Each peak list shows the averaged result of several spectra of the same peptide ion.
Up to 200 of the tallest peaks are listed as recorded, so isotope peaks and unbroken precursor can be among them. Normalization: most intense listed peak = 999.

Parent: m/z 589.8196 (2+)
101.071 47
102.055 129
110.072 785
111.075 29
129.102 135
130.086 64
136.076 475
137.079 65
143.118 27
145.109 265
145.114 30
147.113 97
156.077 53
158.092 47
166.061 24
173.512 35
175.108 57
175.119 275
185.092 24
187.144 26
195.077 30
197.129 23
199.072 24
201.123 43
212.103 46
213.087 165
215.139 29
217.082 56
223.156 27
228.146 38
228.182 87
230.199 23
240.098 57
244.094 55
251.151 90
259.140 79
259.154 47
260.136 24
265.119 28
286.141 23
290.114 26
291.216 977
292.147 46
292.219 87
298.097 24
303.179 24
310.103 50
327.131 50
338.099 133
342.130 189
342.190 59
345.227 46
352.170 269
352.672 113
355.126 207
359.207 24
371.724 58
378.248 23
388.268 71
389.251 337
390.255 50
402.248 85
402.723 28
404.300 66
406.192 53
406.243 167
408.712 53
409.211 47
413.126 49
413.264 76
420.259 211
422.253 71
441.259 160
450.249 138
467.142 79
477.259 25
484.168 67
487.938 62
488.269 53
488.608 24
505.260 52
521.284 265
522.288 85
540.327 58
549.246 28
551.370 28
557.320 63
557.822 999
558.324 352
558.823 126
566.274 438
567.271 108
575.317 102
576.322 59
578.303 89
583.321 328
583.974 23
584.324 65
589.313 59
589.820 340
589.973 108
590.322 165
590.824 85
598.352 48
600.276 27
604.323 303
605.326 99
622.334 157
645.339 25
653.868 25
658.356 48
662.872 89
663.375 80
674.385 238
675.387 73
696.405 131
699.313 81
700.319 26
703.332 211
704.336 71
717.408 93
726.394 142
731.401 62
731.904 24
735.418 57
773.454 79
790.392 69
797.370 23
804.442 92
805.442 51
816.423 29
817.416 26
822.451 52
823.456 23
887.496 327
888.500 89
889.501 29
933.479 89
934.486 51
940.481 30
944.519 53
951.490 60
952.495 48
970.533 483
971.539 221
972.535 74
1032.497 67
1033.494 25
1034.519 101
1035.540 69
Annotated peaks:
175.119  y1 +R
389.251  y3 +IT
575.317  y5 +AD
674.385  y6 +V
773.454  y7 +V
887.496  y8 +N
292.147  b1 +[iTRAQ4plex]-M[Oxidation]
406.192  b2 +N
505.260  b3 +V
604.323  b4 +V
790.392  b6 +AD
158.092  y1-NH3
259.140  y2-NH3
342.190  b2-CH4SO
441.259  b3-CH4SO
540.327  b4-CH4SO
726.394  b6-CH4SO
477.259  a3
557.822  p-CH4SO++
589.820  p++
145.109  tag ion
390.255  y3 isotope
558.324  p-CH4SO++ isotope
558.823  p-CH4SO++ 2nd isotope
576.322  y5 isotope
590.322  p++ isotope
590.824  p++ 2nd isotope
605.326  b4 isotope
675.387  y6 isotope
888.500  y8 isotope
889.501  y8 2nd isotope
Peptide matches: {"[iTRAQ4plex]-M[Oxidation]NVVADITR": "secure"}
Theoretical neutral mass: 1177.6247 Da
Share of listed intensity explained: 32%
Residues whose order the peaks leave open: A5-D6, I7-T8

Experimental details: Material from Plasmodium falciparum was analysed. Method used for fragmentation: HCD.